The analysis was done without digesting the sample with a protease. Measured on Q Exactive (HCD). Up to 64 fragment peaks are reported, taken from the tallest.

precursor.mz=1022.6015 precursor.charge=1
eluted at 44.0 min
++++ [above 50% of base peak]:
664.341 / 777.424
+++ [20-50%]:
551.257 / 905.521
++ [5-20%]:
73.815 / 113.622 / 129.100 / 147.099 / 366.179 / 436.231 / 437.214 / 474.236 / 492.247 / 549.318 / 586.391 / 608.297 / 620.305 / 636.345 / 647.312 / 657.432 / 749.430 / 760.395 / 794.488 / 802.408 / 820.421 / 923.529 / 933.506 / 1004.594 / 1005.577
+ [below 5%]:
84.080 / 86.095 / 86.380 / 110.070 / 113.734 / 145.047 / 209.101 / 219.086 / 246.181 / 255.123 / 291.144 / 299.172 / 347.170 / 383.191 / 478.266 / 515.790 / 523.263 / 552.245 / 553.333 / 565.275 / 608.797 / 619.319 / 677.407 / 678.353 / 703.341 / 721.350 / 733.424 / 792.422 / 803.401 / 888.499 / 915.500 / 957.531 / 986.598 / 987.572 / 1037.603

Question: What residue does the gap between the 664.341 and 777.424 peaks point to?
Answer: The residue matching the gap of 113.083 is leucine or isoleucine (L/I), residue mass 113.084.

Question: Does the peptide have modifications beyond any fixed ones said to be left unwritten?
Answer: Modifications to report: none.

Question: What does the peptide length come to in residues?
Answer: Peptide length = 9 residues.

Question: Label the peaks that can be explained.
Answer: 246.181 -> y2, 586.391 -> y5, 657.432 -> y6, 794.488 -> y7, 923.529 -> y8, 366.179 -> b3, 437.214 -> b4, 551.257 -> b5, 664.341 -> b6, 777.424 -> b7, 905.521 -> b8, 647.312 -> b6-NH3, 760.395 -> b7-NH3, 888.499 -> b8-NH3, 523.263 -> a5, 636.345 -> a6, 749.430 -> a7, 1004.594 -> p-H2O, 1005.577 -> p-NH3, 299.172 -> int. ANI, 436.231 -> int. HANI, 84.080 -> imm(K-NH3), 86.095 -> imm(L/I), 110.070 -> imm(H)

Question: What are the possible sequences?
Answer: VEHANIIKV
Assignment confidence: 0.99

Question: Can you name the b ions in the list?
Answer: b3, b4, b5, b6, b7 and b8.

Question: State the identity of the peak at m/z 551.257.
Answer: Identity of m/z 551.257: b5 - the first 5 residues (VEHAN), charge 1+.